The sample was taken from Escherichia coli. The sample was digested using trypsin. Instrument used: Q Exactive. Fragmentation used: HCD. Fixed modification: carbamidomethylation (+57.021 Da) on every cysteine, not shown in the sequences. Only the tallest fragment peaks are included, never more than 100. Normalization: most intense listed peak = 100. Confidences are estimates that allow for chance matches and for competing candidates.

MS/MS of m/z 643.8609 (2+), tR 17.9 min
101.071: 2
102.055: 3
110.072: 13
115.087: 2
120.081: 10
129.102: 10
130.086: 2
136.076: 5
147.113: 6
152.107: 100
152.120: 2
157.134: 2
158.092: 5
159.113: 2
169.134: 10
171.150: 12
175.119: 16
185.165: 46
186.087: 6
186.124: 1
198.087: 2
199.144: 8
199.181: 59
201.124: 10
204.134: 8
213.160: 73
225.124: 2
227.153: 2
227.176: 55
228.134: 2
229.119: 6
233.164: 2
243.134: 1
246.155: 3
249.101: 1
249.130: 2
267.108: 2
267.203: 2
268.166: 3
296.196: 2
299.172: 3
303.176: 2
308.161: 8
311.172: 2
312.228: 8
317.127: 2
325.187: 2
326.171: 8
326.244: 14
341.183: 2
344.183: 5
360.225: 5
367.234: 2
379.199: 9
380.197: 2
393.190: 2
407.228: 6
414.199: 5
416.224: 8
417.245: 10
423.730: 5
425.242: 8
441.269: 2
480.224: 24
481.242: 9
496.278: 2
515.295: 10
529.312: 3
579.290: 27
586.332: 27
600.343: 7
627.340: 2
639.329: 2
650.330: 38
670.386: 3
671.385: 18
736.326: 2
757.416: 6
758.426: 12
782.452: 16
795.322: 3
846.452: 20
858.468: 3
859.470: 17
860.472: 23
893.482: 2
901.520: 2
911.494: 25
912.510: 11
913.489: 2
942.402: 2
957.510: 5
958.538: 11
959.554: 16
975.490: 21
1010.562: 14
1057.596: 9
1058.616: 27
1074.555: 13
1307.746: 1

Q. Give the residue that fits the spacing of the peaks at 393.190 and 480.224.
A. Gap 87.034: serine (S), residue mass 87.032.

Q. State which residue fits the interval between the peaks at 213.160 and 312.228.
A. That is a gap of 99.068, so it matches valine (V) (residue mass 99.068).

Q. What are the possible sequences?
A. VLVEK(cr)AVSM(ox)AR, probability 0.90

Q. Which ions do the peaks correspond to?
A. 175.119 = y1; 246.155 = y2; 393.190 = y3; 480.224 = y4; 579.290 = y5; 650.330 = y6; 846.452 = y7; 423.730 = y7^2; 975.490 = y8; 1074.555 = y9; 213.160 = b2; 312.228 = b3; 441.269 = b4; 158.092 = y1-NH3; 416.224 = y4-CH4SO; 515.295 = y5-CH4SO; 586.332 = y6-CH4SO; 782.452 = y7-CH4SO; 911.494 = y8-CH4SO; 1010.562 = y9-CH4SO; 185.165 = a2; 367.234 = internal-K(cr)AV; 407.228 = internal-VEK(cr)-H2O; 425.242 = internal-VEK(cr); 496.278 = internal-VEK(cr)A; 102.055 = immonium E